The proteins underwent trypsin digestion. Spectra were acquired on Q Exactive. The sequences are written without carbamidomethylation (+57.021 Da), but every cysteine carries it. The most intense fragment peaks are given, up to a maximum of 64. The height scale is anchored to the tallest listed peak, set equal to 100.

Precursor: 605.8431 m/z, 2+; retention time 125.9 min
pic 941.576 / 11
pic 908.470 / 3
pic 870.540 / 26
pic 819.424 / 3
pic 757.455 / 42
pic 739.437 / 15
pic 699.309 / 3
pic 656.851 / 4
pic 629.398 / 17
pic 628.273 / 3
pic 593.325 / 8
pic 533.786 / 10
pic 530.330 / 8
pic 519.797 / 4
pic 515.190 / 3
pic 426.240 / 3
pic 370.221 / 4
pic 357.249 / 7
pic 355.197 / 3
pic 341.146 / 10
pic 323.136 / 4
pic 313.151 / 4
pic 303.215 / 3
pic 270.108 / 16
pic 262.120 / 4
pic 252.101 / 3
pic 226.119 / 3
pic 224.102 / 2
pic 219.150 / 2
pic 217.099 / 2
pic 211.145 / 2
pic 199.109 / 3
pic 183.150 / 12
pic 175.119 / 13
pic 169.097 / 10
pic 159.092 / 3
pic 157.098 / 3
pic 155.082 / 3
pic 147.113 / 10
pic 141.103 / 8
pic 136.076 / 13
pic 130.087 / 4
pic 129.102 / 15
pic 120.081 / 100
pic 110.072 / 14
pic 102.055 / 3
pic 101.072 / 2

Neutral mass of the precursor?
The value is 1209.672 Da, the product of (m/z − 1.00728) and 2.

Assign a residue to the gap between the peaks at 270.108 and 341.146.
The gap amounts to 71.038; the matching residue is alanine (A) at residue mass 71.037.

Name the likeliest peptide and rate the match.
DGPALQVELLR (prob. 99%)

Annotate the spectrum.
175.119 = y1+; 530.330 = y4+; 629.398 = y5+; 757.455 = y6+; 870.540 = y7+; 941.576 = y8+; 270.108 = b3+; 341.146 = b4+; 252.101 = b3-H2O+; 323.136 = b4-H2O+; 313.151 = a4+; 226.119 = int GPA; 101.072 = immonium Q; 102.055 = immonium E

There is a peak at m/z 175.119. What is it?
m/z 175.119 is assigned as y1+, that is, the last residue (R), charge 1+.